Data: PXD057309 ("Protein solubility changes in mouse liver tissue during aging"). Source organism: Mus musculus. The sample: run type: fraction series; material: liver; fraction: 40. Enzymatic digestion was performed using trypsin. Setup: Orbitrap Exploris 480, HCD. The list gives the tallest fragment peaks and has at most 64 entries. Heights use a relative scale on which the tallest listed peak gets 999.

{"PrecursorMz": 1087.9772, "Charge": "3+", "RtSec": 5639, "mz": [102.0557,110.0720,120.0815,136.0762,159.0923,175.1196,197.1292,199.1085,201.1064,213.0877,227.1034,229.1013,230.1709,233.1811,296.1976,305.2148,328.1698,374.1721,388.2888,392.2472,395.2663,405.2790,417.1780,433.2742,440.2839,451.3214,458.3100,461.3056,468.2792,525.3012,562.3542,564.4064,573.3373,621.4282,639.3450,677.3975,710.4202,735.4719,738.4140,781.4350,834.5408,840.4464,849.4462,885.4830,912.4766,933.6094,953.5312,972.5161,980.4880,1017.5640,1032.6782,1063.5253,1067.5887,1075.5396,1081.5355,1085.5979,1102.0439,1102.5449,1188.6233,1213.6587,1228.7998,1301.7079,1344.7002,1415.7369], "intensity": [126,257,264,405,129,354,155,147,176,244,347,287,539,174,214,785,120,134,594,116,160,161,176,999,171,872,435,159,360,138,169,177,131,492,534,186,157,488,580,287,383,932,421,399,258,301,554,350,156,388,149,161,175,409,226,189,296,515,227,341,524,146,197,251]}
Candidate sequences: {"(tmtpro)-YGNVFSLQMAWK(tmtpro)PVVVVNGLK(tmtpro)": "near certain, 99%"}
Modifications: a TMTpro tag on the N-terminus, a TMTpro tag on K12 and a TMTpro tag on K21 | Theoretical neutral mass: 3260.8929 Da | Matched intensity: 48% | Cleavages seen: 18 of 20 | Protein: Cytochrome P450 2D26 (Cyp2d26, Q8CIM7) | Location: 68-88 | Neutral mass: 3260.910 Da | Order not fixed by the main ion series: W11-K12, P13-V14
Fragment assignments: y1 = 451.3214 | tag ion = 305.2148 | b4 = 738.4140 | b3 = 639.3450 | y9 = 1228.7998 | y3 = 621.4282 | y4 = 735.4719 | imm Y = 136.0762 | b5 = 885.4830 | b12^2 = 1017.5640 | y5 = 834.5408 | b1 = 468.2792 | b6 = 972.5161 | b8 = 1213.6587 | y6 = 933.6094 | imm F = 120.0815 | b10 = 1415.7369 | internal-PVV = 296.1976 | b9 = 1344.7002 | b7 = 1085.5979 | y2 = 564.4064 | b7-H2O = 1067.5887 | a1 = 440.2839 | internal-PVVV = 395.2663 | a4 = 710.4202 | internal-PV = 197.1292 | y7 = 1032.6782 | b2 = 525.3012 | imm W = 159.0923